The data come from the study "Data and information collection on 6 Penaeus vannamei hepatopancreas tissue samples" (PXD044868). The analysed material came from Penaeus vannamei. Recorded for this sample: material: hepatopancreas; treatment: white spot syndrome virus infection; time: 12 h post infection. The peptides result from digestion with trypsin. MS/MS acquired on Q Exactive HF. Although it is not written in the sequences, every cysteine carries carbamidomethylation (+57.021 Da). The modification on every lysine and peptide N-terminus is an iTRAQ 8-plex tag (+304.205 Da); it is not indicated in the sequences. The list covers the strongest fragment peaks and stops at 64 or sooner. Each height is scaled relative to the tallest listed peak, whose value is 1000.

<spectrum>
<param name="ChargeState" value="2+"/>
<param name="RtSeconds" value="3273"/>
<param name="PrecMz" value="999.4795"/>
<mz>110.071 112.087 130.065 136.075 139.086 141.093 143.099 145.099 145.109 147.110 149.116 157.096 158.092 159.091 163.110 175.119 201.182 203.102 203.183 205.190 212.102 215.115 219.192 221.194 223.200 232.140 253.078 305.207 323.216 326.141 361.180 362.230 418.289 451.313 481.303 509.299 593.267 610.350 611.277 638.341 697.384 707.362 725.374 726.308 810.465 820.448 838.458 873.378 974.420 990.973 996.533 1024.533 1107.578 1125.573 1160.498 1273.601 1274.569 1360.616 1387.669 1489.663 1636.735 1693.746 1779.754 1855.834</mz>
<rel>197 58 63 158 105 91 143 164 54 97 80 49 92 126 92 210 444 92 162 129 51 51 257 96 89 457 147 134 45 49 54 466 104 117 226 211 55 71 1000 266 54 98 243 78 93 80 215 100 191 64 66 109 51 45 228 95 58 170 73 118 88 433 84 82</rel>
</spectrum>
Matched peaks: 175.119 (y1 +R) | 232.140 (y2 +G) | 361.180 (y3 +E) | 611.277 (y5 +SY) | 726.308 (y6 +D) | 873.378 (y7 +F) | 974.420 (y8 +T) | 1160.498 (y9 +W) | 1273.601 (y10 +L) | 1360.616 (y11 +S) | 1489.663 (y12 +E) | 1636.735 (y13 +F) | 362.230 (b1 +G) | 509.299 (b2 +F) | 638.341 (b3 +E) | 725.374 (b4 +S) | 838.458 (b5 +L) | 1024.533 (b6 +W) | 1125.573 (b7 +T) | 1387.669 (b9 +FD) | 158.092 (y1-NH3) | 215.115 (y2-NH3) | 593.267 (y5-H2O) | 707.362 (b4-H2O) | 820.448 (b5-H2O) | 1107.578 (b7-H2O) | 481.303 (a2) | 610.350 (a3) | 697.384 (a4) | 810.465 (a5) | 990.973 (p-NH3(2+)) | 112.087 (Imm-R-NH3) | 136.075 (Imm-Y) | 159.091 (Imm-W)
Match: GFESLWTFDSYEGR, very high
Chemical formula: C85[13C]7H128N21[15N]O28 | Calculated monoisotopic mass: 1996.9474 Da | Mass error: -1.5 ppm | Matched intensity: 60% | Cleavages seen: 12 of 13 | Measured neutral mass: 1996.944 Da